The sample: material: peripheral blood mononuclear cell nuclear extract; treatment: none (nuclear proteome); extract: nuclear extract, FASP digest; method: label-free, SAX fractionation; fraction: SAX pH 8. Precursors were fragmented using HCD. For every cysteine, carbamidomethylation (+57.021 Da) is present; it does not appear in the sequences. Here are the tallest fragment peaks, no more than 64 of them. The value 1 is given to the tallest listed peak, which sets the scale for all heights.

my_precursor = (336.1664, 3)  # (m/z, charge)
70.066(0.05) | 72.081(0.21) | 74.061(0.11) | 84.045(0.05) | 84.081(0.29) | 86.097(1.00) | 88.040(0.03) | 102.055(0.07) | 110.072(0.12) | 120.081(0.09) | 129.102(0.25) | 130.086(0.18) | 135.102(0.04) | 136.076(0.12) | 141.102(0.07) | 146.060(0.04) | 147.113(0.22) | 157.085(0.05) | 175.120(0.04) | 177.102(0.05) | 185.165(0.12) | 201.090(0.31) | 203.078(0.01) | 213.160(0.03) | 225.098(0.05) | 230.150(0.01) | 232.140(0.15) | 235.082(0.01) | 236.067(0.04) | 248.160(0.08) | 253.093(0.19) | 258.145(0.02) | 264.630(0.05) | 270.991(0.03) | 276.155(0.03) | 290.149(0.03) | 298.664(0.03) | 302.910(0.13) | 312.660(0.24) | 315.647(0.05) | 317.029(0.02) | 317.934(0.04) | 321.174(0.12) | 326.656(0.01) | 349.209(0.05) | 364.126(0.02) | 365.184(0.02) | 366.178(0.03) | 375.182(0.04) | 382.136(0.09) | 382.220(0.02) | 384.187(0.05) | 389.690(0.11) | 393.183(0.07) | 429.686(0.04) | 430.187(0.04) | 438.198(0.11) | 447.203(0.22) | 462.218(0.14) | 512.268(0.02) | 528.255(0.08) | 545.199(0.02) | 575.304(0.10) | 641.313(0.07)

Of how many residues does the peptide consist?
It has 8 residues.

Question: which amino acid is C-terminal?
Lysine, i.e. K.

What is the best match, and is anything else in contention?
LDHEYTTK, high

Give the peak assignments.
ion	m/z
y1++	74.061
immonium E-H2O	84.045
immonium K-NH3	84.081
immonium L/I	86.097
immonium D	88.040
immonium E	102.055
immonium H	110.072
y1-H2O	129.102
y1-NH3	130.086
immonium Y	136.076
y1	147.113
y2-H2O	230.150
y2	248.160
y3	349.209
internal DHE-H2O	364.126
b3	366.178
internal DHE	382.136
y6++	389.690
y7-H2O++	438.198
y7++	447.203
y4	512.268
internal DHEY	545.199
y5	641.313